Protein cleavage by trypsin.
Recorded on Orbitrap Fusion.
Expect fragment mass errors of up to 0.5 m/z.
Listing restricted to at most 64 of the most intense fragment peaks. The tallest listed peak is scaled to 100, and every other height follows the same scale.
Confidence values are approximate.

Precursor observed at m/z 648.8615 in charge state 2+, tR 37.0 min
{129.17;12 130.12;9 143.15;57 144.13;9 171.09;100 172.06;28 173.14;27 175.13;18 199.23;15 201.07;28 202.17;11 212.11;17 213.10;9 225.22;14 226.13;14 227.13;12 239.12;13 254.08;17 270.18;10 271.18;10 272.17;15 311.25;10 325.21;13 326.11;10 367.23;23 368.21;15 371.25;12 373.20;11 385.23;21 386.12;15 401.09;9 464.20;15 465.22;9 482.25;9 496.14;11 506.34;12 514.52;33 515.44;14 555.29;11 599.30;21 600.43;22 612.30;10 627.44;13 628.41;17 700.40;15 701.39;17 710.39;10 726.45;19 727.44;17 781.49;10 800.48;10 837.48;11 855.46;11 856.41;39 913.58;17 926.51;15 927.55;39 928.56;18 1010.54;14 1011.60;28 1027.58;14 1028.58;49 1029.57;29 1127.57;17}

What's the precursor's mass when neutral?
1295.708 Da, from (m/z − 1.00728) × 2.

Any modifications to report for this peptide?
Negative.

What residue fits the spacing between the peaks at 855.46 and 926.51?
Peak-to-peak difference 71.05; matches alanine (A), residue mass 71.04.

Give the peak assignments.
[(385.23, "y3"), (627.44, "y5"), (726.45, "y6"), (855.46, "y7"), (926.51, "y8"), (1027.58, "y9"), (599.30, "y11^2"), (171.09, "b2"), (270.18, "b3"), (371.25, "b4"), (129.17, "y1-H2O"), (367.23, "y3-H2O"), (837.48, "y7-H2O"), (1010.54, "y9-NH3"), (143.15, "a2"), (514.52, "y9^2 or y4")]

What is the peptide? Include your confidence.
1) VAVTAEVLEHTK | very strong, 99%

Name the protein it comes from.
Large ribosomal subunit protein bL21 (rplU, A0R151), residues 58 to 69.